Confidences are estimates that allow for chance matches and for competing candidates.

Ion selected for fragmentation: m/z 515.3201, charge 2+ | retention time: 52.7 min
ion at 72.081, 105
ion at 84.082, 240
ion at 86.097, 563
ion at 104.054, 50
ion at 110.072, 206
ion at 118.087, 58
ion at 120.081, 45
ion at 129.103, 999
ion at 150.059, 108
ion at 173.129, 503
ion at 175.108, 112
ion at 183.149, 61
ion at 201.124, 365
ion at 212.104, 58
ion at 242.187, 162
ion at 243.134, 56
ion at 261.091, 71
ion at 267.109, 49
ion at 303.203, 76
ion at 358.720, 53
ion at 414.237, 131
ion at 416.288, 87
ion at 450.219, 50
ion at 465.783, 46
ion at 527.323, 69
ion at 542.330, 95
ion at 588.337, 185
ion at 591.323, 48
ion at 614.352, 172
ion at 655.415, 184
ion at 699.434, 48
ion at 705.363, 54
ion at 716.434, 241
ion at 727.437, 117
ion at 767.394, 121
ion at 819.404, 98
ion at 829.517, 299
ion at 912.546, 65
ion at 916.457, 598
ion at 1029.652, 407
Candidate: SLLKGDLKGV
Posterior probability: 99%
Runners-up: -
Modifications: none
Error: +2.6 ppm
Matched intensity: 50%
Bonds covered: 7 of 9
Observed mass: 1028.626 Da
Residues whose order the peaks leave open: S1-L2, G5-D6
Marked peaks:
mz,ion
72.08,V immonium
84.08,K-NH3 immonium
86.10,L/I immonium
118.09,y1
173.13,a2
175.11,y2
201.12,b2
242.19,LK internal
303.20,y3
358.72,y7^2
414.24,LKGD internal
416.29,y4
588.34,y6
614.35,b6
716.43,y7
727.44,b7
829.52,y8
912.55,b9
Probable co-eluting peptide: LPNNAKLEM (2+), giving y1 150.06, y5 591.32, y6 705.36, y7 819.40, y8 916.46

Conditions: The sample was taken from Homo sapiens. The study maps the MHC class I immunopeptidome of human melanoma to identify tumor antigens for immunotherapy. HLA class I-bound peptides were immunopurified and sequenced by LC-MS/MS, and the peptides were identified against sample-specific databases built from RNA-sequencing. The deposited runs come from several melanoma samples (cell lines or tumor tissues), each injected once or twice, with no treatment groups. These are peptides measured without any protease digest. Instrument: orbitrap.